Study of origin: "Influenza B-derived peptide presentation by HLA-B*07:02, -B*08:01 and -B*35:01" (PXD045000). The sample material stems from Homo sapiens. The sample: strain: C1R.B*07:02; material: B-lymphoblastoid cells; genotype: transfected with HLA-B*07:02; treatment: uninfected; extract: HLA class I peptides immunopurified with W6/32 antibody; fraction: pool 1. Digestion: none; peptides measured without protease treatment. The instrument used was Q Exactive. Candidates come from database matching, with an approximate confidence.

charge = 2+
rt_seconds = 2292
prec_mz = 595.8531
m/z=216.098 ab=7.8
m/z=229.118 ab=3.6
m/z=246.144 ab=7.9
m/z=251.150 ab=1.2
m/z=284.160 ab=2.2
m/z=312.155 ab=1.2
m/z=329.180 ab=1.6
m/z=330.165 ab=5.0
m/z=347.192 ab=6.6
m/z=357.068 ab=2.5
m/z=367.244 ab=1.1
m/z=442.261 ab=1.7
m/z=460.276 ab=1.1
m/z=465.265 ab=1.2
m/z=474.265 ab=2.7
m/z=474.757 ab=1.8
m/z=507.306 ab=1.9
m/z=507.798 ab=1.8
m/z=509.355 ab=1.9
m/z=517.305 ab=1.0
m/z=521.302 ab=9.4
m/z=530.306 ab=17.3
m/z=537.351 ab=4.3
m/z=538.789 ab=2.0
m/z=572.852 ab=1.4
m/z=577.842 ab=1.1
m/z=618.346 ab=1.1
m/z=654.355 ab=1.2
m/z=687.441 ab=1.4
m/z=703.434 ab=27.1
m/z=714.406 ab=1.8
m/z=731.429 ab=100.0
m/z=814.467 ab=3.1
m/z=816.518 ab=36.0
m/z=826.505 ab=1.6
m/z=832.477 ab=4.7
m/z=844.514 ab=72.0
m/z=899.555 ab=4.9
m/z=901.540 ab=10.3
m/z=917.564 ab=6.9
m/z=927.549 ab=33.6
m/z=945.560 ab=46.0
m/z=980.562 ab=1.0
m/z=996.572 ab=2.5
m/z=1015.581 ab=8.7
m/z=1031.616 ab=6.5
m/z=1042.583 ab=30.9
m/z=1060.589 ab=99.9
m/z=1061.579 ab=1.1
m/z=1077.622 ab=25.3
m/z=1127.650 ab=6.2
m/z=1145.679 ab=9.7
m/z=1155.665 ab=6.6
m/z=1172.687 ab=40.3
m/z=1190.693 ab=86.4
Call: LPRGIGHLTNL (confidence 0.99)
Mods: none
Elemental formula: C53H91N17O14
Monoisotopic mass: 1189.6931 Da
Explained intensity: 83%
Cleavages seen: 8 of 10
Protein's organism: Homo sapiens
Precursor neutral mass: 1189.692 Da
Stretches of unproven order: G4-I5, G6-H7
Interpreted peaks: 216.098 (TN internal), 229.118 (y2-NH3), 246.144 (y2), 251.150 (HL internal), 329.180 (y3-H2O), 330.165 (y3-NH3), 347.192 (y3), 367.244 (b3), 442.261 (y4-H2O), 460.276 (y4), 509.355 (a5), 521.302 (b10-H2O++), 530.306 (b10++), 537.351 (b5), 618.346 (PRGIGH internal), 654.355 (y6), 703.434 (a7), 714.406 (b7-NH3), 731.429 (b7), 816.518 (a8), 826.505 (b8-H2O), 844.514 (b8), 917.564 (a9), 927.549 (b9-H2O), 945.560 (b9), 980.562 (y9), 1042.583 (b10-NH3), 1060.589 (y10-NH3), 1077.622 (y10), 1190.693 (parent)